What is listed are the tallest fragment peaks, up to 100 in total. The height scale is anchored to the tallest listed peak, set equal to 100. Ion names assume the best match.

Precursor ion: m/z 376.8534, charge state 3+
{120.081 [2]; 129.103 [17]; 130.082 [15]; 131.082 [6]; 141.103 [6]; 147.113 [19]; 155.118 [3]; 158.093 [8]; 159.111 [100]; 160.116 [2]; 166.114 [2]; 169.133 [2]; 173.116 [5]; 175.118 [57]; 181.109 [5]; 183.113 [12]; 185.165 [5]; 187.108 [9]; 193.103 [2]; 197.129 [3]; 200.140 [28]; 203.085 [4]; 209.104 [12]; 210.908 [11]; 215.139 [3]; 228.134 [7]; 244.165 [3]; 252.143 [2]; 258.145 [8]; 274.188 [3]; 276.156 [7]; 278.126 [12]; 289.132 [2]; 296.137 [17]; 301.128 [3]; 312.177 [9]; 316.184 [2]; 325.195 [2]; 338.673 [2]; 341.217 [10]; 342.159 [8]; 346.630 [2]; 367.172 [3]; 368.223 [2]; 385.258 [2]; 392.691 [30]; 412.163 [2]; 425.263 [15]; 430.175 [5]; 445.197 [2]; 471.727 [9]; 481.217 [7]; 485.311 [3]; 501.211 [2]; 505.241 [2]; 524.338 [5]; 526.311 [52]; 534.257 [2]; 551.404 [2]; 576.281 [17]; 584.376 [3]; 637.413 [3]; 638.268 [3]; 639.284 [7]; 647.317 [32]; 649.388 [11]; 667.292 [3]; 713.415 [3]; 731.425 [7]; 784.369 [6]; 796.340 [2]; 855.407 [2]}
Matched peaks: 147.113: y1 +K, 276.156: y2 +E, 576.281: y5 +GGW, 647.317: y6 +A, 784.369: y7 +H, 392.691: y7++, 855.407: y8 +A, 471.727: y9++ +S, 187.108: b2 +SV, 129.103: y1-H2O, 258.145: y2-H2O, 159.111: a2, 278.126: int. SAH-H2O, 296.137: int. SAH, 301.128: int. GGW, 367.172: int. SAHA, 430.175: int. GGWE, 160.116: a2 isotope
Putative peptide: SVSAHAGGWEK
ID confidence: 0.99
Elemental formula: C49H73N15O16; Calculated mass: 1127.5360 Da; Precursor mass error: +2.1 ppm; Matched intensity: 44%; Backbone bonds with an ion: 7 of 10; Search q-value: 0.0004; Source protein: D-3-phosphoglycerate dehydrogenase (serA-2, Q577L4); Organism: Brucella abortus

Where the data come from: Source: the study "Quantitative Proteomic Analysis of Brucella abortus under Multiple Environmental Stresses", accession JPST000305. The biological source of the sample is Brucella abortus. The sample: strain: 104-M; material: cells. Protein digestion was performed with trypsin. MS instrument: Q Exactive.